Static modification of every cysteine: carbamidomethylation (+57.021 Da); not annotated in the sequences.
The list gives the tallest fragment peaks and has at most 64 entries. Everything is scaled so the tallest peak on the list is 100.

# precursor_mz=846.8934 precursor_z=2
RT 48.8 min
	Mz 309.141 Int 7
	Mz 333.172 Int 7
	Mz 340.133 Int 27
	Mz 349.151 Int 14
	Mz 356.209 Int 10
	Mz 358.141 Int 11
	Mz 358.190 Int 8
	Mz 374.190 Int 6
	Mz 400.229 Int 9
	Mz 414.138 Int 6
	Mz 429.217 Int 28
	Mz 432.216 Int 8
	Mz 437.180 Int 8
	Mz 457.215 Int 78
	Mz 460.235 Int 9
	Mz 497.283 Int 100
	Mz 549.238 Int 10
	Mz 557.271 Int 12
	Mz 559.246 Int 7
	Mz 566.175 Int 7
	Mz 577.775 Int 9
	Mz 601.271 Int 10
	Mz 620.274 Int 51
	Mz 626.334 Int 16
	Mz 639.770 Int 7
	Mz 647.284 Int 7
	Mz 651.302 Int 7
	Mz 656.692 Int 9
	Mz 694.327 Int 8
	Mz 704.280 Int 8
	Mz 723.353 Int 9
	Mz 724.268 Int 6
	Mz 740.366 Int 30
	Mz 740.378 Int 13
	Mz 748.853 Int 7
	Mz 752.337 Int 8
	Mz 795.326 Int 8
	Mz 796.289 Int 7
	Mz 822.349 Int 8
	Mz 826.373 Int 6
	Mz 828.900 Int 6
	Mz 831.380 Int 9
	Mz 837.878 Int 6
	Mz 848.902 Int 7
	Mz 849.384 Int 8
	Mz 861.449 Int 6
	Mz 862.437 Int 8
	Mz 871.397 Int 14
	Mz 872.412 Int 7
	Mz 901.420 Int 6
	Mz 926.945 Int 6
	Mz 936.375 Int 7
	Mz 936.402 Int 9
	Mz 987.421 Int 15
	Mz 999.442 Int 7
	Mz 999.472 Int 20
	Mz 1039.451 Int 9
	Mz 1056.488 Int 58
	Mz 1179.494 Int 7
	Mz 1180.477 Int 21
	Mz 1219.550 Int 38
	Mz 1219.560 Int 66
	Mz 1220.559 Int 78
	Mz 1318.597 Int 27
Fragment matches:
- 349.151: int(YGQ)
- 400.229: y4+
- 497.283: y5+
- 601.271: y11-H2O++
- 626.334: y6+
- 651.302: y12-NH3++
- 694.327: b6+
- 723.353: y7-NH3+
- 740.366: y7+
- 837.878: precursor-H2O++
- 871.397: y8+
- 936.402: b8-NH3+
- 999.472: y9+
- 1039.451: y10-NH3+
- 1056.488: y10+
- 1179.494: b10-NH3+
- 1219.550: y11+
- 1318.597: y12+
Proposed peptides:
- CTLVYGQMNEPPGAR 99%
Modifications: only the fixed ones
Molecular formula: C71H113N21O23S2
Error: -2.2 ppm
Backbone bonds with an ion: 9 of 14
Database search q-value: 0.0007
Source protein: ATP synthase subunit beta, mitochondrial (ATP2, P38482)
Taxon: Chlamydomonas reinhardtii
Neutral mass: 1691.772 Da
Stretches of unproven order: C1-L3, P12-R15

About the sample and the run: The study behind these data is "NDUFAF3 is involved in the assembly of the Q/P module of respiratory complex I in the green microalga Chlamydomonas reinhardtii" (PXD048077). The biological material was derived from Chlamydomonas reinhardtii. Conditions of this sample: material: purified mitochondria; extract: immunoprecipitation eluate. Enzymatic digestion was performed using trypsin. What were the spectra measured on? Q Exactive.